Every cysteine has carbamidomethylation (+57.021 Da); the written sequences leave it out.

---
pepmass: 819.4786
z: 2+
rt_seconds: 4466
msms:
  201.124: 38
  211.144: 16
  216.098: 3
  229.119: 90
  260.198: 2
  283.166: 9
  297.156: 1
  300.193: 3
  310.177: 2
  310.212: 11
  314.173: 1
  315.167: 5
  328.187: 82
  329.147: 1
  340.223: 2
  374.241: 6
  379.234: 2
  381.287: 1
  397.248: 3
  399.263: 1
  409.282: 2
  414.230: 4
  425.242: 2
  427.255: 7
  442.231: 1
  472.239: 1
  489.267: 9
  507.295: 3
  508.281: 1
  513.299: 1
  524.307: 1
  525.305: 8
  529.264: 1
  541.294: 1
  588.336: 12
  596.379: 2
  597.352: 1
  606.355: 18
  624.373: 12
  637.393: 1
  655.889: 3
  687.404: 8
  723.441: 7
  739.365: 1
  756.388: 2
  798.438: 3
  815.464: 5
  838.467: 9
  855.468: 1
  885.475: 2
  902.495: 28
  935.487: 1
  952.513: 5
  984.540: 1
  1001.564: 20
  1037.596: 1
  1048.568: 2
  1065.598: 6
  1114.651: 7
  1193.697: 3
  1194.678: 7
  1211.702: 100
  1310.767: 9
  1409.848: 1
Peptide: DLVVPLVSQVVDNLK (almost certain)
PTMs: none; Formula: C74H128N18O23; Calculated monoisotopic mass: 1636.9400 Da; Bond coverage: 12 of 14; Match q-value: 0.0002; Organism: Galleria mellonella; Residues the ladder does not order: D1-L2, L14-K15
Marked peaks: 1211.702 is y11, 229.119 is b2, 328.187 is b3, 201.124 is a2, 902.495 is y8, 1001.564 is y9, 606.355 is y11^2+, 211.144 is int PL, 624.373 is int PLVSQV, 588.336 is y5, 310.212 is int VPL, 1310.767 is y12, 489.267 is y4, 687.404 is y6, 525.305 is int PLVSQ, 1194.678 is y11-NH3, 427.255 is b4, 1114.651 is y10, 374.241 is y3, 315.167 is int VSQ, 815.464 is y7, 655.889 is y12^2+, 798.438 is y7-NH3, 1193.697 is y11-H2O, 397.248 is int PLVS, 300.193 is a3, 216.098 is int SQ, 409.282 is int LVVP, 885.475 is y8-NH3, 310.177 is b3-H2O, 260.198 is y2, 637.393 is b6, 329.147 is int VDN, 524.307 is b5, 314.173 is int VVD, 472.239 is y4-NH3, 399.263 is a4, 984.540 is y9-NH3, 297.156 is int VSQ-H2O, 597.352 is y11-H2O^2+, 442.231 is int QVVD, 1409.848 is y13

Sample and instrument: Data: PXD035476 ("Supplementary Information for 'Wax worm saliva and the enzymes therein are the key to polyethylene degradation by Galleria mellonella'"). Species of origin: Galleria mellonella. Sample conditions: material: saliva; time: larva; medium: beeswax. Cleavage enzyme: trypsin. The peptides were measured on Q Exactive HF.